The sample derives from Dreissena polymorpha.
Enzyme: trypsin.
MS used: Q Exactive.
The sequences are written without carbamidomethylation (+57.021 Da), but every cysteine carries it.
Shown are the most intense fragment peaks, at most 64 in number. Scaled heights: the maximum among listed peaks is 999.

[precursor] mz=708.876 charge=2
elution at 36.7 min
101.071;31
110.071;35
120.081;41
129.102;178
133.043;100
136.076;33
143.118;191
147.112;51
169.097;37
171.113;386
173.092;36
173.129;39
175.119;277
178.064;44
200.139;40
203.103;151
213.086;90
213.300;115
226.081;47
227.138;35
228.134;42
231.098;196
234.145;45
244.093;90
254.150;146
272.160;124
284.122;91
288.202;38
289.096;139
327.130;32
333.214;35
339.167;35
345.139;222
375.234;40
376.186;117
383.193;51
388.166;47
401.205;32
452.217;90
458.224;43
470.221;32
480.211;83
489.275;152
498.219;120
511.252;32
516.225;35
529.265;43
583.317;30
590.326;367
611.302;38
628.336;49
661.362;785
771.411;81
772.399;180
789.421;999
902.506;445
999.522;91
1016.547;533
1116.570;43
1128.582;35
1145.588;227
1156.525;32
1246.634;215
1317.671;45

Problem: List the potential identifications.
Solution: VATENLQATNSIR, 99%

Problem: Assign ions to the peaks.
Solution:
101.071,imm. Q
143.118,a2
171.113,b2
173.092,int(AT)
175.119,y1
200.139,int(NL-CO)
203.103,int(TE-CO)
213.086,int(TE-H2O)
226.081,int(EN-H2O)
228.134,int(NL)
231.098,int(TE)
244.093,int(EN)
254.150,b3-H2O
272.160,b3
288.202,y2
327.130,int(TEN-H2O)
345.139,int(TEN)
375.234,y3
383.193,b4-H2O
401.205,b4
458.224,int(TENL)
489.275,y4
498.219,b5-NH3
590.326,y5
611.302,b6-NH3
628.336,b6
661.362,y6
771.411,y7-H2O
772.399,y7-NH3
789.421,y7
902.506,y8
999.522,y9-NH3
1016.547,y9
1145.588,y10
1246.634,y11
1317.671,y12

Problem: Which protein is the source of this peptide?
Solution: 14-3-3 domain-containing protein (DPMN_062437, A0A9D4C8W1), residues 154 to 166.